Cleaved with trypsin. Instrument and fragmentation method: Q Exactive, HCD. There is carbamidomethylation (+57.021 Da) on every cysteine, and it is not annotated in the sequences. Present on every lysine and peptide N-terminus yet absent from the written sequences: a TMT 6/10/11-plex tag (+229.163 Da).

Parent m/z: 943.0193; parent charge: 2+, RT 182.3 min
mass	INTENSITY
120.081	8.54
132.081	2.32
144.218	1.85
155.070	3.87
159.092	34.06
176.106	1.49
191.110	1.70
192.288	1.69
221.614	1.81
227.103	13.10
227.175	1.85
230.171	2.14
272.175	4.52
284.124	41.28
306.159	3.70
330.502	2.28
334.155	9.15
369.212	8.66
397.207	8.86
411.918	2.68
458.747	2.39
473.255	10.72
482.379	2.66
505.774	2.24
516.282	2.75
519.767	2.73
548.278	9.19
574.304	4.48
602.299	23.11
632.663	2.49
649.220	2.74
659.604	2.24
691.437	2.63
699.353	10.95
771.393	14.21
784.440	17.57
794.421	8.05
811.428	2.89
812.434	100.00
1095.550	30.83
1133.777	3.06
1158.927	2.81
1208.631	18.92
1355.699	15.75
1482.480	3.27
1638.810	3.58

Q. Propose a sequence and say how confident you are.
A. GGEEPLPEGLFWLLV
Estimated confidence: confident, 99%

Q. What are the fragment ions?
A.
ion	m/z
imm. F	120.08
imm. W	159.09
internal EP	227.10
internal LL	227.18
whole tag	230.17
internal PEG	284.12
internal FW-CO	306.16
internal FW	334.16
internal LPEG	397.21
b_3	473.26
a_4	574.30
b_4	602.30
b_5	699.35
a_6	784.44
b_6-H2O	794.42
b_6	812.43
b_9	1095.55
b_10	1208.63
b_11	1355.70

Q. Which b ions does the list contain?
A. b3, b4, b5, b6, b9, b10 and b11.